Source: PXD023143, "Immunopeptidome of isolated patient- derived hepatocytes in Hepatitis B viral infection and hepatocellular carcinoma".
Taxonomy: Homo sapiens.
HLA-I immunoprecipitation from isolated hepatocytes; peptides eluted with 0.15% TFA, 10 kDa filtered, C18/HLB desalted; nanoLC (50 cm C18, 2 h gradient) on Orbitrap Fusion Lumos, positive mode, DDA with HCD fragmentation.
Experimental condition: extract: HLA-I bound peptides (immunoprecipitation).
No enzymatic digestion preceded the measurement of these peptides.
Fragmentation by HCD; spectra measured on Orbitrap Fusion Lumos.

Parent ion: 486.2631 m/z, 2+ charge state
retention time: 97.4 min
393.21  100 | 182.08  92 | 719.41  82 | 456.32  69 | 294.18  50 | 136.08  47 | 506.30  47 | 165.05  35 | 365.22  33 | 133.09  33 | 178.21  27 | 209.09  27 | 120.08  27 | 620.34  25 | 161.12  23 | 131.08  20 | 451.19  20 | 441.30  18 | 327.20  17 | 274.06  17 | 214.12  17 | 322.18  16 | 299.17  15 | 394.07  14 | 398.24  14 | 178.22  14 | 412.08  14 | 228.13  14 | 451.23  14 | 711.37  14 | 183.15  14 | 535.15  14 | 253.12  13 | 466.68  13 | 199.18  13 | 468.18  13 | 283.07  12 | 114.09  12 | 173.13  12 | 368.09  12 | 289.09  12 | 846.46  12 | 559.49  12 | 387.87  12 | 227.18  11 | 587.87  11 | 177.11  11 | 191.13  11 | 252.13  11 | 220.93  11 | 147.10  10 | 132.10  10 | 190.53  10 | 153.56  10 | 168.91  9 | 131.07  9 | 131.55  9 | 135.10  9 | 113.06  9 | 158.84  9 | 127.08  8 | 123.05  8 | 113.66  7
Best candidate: [-17.0265]-QPLALNVAY - 99%
Molecular formula: C46H70N10O13 | Error: -0.8 ppm | Explained intensity: 44% | Cleavages seen: 7 of 8 | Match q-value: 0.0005 | From protein: Interleukin enhancer-binding factor 2 (ILF2, Q12905) | Taxon: Homo sapiens | Measured neutral mass: 970.512 Da
Fragment matches: 136.08 is Y immonium; 182.08 is y1; 209.09 is b2; 253.12 is y2; 294.18 is a3; 299.17 is internal ALN; 322.18 is b3; 327.20 is internal LNV; 365.22 is a4; 393.21 is b4; 398.24 is internal ALNV; 506.30 is b5; 620.34 is b6; 719.41 is b7